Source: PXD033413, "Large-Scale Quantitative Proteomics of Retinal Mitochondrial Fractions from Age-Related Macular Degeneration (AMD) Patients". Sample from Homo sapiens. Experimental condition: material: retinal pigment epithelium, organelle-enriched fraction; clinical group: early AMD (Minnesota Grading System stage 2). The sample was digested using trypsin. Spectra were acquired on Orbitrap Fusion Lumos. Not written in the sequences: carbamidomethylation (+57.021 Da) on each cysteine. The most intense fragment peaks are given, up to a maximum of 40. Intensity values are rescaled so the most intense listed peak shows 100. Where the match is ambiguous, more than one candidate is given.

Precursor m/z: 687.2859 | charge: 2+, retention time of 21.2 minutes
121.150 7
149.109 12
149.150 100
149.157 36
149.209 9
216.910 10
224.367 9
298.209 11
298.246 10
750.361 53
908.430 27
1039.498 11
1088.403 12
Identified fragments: 750.361 -> y8, 908.430 -> y10 +SA
Top hit: SSMCSAPSSSSSAK 60%
Precursor neutral mass: 1372.557 Da